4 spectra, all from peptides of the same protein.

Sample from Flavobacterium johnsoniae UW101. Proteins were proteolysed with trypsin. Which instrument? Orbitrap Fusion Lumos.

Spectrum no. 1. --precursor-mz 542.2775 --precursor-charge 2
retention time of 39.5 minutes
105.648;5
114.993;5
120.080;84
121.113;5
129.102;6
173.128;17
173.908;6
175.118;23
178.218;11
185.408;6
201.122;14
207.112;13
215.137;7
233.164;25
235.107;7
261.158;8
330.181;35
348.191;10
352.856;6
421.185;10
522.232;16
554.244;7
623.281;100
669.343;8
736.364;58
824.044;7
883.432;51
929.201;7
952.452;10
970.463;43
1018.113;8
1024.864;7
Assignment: LSFLTTMDR (confidence 99%)
Labelled peaks:
120.08  immonium F
173.13  a2
175.12  y1
201.12  b2
207.11  int(SF-CO)
215.14  int(LT)
233.16  int(FL-CO)
235.11  int(SF)
261.16  int(FL)
330.18  b3-H2O
348.19  b3
421.19  y3
522.23  y4
623.28  y5
736.36  y6
883.43  y7
952.45  y8-H2O
970.46  y8

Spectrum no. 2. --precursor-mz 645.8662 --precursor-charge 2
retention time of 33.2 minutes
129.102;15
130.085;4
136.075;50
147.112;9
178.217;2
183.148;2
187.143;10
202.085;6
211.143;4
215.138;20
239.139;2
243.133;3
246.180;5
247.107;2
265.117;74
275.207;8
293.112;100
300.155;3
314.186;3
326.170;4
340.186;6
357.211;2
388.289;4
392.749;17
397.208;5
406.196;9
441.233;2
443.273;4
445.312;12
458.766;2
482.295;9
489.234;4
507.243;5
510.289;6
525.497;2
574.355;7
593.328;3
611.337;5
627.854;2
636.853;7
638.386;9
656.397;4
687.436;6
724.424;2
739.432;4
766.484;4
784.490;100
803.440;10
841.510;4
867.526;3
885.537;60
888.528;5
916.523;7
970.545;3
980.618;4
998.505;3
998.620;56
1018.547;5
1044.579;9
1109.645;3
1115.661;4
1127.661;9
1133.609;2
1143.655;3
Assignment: YEITPLEGLKK (confidence 99%)
Labelled peaks:
129.10  y1-H2O
130.09  y1-NH3
136.08  immonium Y
147.11  y1
183.15  int(PL-CO)
211.14  int(PL)
243.13  int(EI)
265.12  a2
275.21  y2
293.11  b2
300.16  int(LEG)
340.19  int(PLE)
388.29  y3
392.75  y7++
397.21  int(PLEG)
406.20  b3
441.23  int(EITP)
443.27  y8++
445.31  y4
489.23  b4-H2O
507.24  b4
510.29  int(PLEGL)
574.36  y5
638.39  int(PLEGLK)
687.44  y6
766.48  y7-H2O
784.49  y7
867.53  y8-H2O
885.54  y8
980.62  y9-H2O
998.62  y9
1109.65  y10-H2O
1127.66  y10
Likely co-fragmented peptide: TLGREFVIQVK [z=2] - b2 215.14, y2 246.18, b7 803.44, b8 916.52, b9 1044.58, b10 1143.66

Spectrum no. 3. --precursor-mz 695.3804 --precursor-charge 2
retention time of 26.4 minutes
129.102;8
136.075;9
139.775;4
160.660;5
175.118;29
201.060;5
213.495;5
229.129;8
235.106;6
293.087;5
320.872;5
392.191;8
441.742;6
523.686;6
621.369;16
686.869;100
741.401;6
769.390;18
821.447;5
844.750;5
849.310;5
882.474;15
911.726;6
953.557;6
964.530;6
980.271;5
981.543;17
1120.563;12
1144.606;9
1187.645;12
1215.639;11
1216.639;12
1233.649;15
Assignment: RIGNQAEIVYAR (confidence 99%)
Labelled peaks:
136.08  immonium Y
175.12  y1
229.13  y2-NH3
235.11  int(YA)
392.19  y3-NH3
441.74  b8++
621.37  y5
686.87  parent-NH3++
741.40  a7
769.39  b7
821.45  y7
882.47  b8
981.54  b9
1120.56  y10
1144.61  b10
1187.65  a11
1215.64  b11
1216.64  b11 isotope
1233.65  y11

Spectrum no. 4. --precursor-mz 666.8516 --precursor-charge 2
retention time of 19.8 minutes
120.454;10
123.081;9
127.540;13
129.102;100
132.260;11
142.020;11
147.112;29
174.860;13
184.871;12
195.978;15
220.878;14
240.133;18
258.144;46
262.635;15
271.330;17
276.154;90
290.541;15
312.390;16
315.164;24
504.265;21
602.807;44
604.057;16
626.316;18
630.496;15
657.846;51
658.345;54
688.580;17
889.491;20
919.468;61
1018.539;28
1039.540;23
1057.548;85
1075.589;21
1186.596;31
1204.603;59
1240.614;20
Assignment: KGEVGTKELDEK (confidence 99%)
Labelled peaks:
129.10  y1-H2O
147.11  y1
258.14  y2-H2O
276.15  y2
315.16  b3
504.27  y4
602.81  y11++
657.85  parent-H2O++
658.35  parent-NH3++
919.47  y8
1018.54  y9
1039.54  b10-H2O
1057.55  b10
1186.60  b11
1204.60  y11

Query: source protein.
Candidate beta-glycosidase Glycoside hydrolase family 3 (Fjoh_3389, A5FEH0).

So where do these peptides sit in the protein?
KGEVGTKELDEK (315-326), LSFLTTMDR (333-341), YEITPLEGLKK (409-419), RIGNQAEIVYAR (420-431).

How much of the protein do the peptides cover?
The coverage comes to 44 of 738 residues, or 6%.